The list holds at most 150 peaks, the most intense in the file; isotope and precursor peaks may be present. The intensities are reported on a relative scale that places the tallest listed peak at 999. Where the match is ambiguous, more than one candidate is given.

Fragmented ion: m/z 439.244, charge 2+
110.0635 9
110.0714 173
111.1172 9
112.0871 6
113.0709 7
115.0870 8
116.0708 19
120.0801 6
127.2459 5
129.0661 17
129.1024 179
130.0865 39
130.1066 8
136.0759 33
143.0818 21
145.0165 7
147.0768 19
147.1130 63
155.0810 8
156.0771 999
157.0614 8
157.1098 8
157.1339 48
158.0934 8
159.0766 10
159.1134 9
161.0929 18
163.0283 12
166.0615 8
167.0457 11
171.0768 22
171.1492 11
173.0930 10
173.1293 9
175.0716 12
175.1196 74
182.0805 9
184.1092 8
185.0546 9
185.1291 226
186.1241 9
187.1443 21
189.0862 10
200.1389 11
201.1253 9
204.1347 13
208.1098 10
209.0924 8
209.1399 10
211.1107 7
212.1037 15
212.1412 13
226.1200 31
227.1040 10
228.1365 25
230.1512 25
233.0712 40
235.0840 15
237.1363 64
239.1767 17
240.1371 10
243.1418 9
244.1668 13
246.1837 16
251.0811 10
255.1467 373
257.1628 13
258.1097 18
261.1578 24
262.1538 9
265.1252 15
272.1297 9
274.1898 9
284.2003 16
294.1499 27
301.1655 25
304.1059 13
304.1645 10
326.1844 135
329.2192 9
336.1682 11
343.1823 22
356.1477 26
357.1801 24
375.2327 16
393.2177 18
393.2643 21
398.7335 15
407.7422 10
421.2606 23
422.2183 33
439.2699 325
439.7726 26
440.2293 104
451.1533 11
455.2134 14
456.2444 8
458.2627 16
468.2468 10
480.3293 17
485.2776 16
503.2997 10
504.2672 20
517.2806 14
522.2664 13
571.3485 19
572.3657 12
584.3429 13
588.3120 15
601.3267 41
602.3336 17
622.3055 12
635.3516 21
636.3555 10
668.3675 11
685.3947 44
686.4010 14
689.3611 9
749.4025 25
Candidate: KNIEVM[Oxidation]K
Probability: 90%
Mods: oxidation on M6 | Molecular formula: C37H68N10O12S | Monoisotopic mass: 876.4739 Da | Explained intensity: 14% | Bond coverage: 6 of 6 | Species: Drosophila melanogaster | Measured neutral mass: 876.473 Da | Stretches of unproven order: none
Interpreted peaks: 129.1024 = y1-H2O+, 130.0865 = y1-NH3+, 130.1066 = y1-H2O+ isotope, 147.1130 = y1+, 226.1200 = b2-NH3+, 230.1512 = y2-CH4SO+, 243.1418 = b2+, 294.1499 = y2+, 329.2192 = y3-CH4SO+, 357.1801 = b6-H2O++, 393.2177 = y3+, 458.2627 = y4-CH4SO+, 468.2468 = b4-NH3+, 485.2776 = b4+, 522.2664 = y4+, 571.3485 = y5-CH4SO+, 584.3429 = b5+, 635.3516 = y5+, 636.3555 = y5+ isotope, 685.3947 = y6-CH4SO+, 686.4010 = y6-CH4SO+ isotope, 749.4025 = y6+

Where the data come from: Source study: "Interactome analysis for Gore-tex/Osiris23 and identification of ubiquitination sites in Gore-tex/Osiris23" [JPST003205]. The sample was sourced from Drosophila melanogaster. Enzyme: trypsin.